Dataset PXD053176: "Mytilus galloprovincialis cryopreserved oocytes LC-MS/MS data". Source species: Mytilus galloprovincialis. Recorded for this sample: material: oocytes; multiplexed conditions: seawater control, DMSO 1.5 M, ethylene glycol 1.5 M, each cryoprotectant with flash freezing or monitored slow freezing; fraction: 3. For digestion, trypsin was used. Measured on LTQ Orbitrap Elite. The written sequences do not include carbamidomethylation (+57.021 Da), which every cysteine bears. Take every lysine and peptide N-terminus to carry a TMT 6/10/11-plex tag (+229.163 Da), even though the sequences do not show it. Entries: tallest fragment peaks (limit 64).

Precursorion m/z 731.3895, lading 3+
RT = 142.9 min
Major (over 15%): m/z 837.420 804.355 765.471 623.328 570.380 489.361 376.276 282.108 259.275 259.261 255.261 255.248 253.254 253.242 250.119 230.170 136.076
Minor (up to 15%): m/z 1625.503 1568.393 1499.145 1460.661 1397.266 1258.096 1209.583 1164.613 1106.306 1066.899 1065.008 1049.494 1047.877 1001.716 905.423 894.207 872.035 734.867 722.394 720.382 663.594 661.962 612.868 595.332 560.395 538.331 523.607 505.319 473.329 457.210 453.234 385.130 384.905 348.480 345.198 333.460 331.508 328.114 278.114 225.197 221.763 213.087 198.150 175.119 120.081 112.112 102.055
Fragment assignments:
ion	m/z
imm E	102.06
imm Y	136.08
tag ion	230.17
internal-DPD	328.11
y1	376.28
y2	473.33
y3	570.38
a3	595.33
b3	623.33
b4	722.39
b5	837.42
b7	1049.49
Best hit: EYTVDPDSEMLLPPK 0.99
Mods: only the fixed ones
Bond coverage: 7 of 14
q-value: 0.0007
From protein: Lysosomal-associated transmembrane protein (MGAL_10B015531, A0A8B6EY18)
Location: 226-240
Organism: Mytilus galloprovincialis